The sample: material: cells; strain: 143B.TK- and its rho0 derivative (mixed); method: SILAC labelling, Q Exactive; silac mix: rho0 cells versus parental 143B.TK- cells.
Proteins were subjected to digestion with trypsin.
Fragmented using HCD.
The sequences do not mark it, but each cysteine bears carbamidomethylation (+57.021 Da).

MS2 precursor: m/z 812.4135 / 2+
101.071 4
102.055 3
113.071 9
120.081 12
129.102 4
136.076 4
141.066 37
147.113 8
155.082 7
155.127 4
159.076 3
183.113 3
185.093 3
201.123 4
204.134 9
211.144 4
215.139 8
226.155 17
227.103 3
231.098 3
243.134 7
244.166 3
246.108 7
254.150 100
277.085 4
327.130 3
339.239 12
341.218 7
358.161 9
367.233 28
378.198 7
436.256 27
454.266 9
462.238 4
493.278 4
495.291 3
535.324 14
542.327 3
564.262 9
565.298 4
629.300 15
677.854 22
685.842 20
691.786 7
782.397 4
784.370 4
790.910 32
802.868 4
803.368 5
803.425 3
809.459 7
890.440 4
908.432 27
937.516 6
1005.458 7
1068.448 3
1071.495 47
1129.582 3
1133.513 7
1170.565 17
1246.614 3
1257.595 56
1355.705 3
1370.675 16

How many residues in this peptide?
The peptide is 15 residues long.

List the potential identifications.
[Carbamyl]-PLISVYSEKGESSGK
Chance of being right: 99%

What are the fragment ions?
- 254.150: b2
- 1257.595: y12
- 1071.495: y10
- 141.066: b1
- 367.233: b3
- 436.256: b4-H2O
- 908.432: y9
- 685.842: y13++
- 1170.565: y11
- 226.155: a2
- 1370.675: y13
- 629.300: y12++
- 535.324: b5-H2O
- 339.239: a3
- 204.134: y2
- 564.262: y6
- 454.266: b4
- 113.071: a1
- 147.113: y1
- 378.198: y4
- 129.102: y1-H2O
- 201.123: internal IS
- 136.076: imm(Y)
- 183.113: internal IS-H2O
- 803.425: b7
- 102.055: imm(E)

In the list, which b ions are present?
b1, b2, b3, b4 and b7.

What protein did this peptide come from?
Large ribosomal subunit protein uL4 (RPL4, P36578), residues 6 to 20.

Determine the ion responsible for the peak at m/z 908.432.
mz=908.432; ion=y9; description=the last 9 residues (SEKGESSGK), charge 1+

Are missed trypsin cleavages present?
Yes, 1: after K9.